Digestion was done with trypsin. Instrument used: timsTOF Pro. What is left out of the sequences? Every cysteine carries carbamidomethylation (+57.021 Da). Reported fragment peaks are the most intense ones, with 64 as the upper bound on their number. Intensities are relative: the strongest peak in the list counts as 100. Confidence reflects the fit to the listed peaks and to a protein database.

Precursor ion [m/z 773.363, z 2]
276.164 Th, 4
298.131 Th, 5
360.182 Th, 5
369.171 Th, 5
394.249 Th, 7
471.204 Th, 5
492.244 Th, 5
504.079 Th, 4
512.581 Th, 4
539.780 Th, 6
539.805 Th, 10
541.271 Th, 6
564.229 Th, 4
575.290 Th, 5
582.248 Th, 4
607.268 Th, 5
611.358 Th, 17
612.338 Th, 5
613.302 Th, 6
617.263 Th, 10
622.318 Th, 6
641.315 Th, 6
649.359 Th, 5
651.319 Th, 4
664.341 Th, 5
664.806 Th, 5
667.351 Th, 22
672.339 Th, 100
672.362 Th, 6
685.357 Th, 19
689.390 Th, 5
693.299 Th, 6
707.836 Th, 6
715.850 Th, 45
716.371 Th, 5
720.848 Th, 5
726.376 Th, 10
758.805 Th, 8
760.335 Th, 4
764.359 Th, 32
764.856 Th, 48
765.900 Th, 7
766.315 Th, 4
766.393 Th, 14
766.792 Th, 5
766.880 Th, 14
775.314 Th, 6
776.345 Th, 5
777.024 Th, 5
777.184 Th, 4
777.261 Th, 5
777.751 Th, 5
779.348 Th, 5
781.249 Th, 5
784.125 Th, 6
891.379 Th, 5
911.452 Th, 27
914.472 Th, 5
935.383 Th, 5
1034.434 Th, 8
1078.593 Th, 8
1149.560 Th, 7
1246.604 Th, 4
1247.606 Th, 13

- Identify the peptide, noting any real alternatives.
  DSPPTHGQDVHVTR
Certainty: almost certain
Close rivals: none

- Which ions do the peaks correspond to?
  276.164 y2+, 611.358 y5+, 726.376 y6+, 911.452 y8+, 1149.560 y10+, 575.290 y10++, 1246.604 y11+, 672.339 y12++, 715.850 y13++, 935.383 b9+, 1034.434 b10+, 617.263 b6-H2O+, 764.359 parent-H2O++, 764.856 parent-NH3++